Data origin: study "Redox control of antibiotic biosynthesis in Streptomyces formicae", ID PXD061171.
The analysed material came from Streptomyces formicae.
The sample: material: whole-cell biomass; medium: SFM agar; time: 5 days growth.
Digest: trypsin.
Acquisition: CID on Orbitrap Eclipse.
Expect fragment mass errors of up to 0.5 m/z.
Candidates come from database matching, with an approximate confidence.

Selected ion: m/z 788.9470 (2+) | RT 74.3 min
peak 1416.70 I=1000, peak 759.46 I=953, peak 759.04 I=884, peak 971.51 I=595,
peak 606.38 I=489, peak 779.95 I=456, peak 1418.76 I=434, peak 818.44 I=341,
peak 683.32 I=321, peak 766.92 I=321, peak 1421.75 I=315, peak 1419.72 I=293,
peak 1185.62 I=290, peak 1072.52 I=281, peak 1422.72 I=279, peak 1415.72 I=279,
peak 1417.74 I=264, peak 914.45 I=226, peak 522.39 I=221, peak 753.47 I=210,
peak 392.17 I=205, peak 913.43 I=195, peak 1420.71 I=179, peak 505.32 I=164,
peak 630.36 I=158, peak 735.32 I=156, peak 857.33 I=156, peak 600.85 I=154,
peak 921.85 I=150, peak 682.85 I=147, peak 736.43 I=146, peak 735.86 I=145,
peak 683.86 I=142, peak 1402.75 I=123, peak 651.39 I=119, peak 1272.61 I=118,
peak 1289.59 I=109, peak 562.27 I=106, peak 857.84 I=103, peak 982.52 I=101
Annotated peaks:
y6: 630.36
y7 +E: 759.46
y9 +PD: 971.51
y10 +T: 1072.52
y11 +L: 1185.62
b1 +(tmtpro)-S: 392.17
b2 +L: 505.32
b3 +T: 606.38
b5 +PD: 818.44
b10: 1289.59
b11 +L: 1402.75
y8-NH3: 857.33
prec-H2O(2+): 779.95
Best hit: (tmtpro)-SLTPDEVTAALR, 99%
Mods: a TMTpro tag on the N-terminus
Formula: C62[13C]7H118N16[15N]2O23
Error: +0.1 ppm
Explained intensity: 38%
Protein: Trehalose synthase (KY5_0700, A0A291Q2I5)
Order taken from the database: P4-D5, V7-A10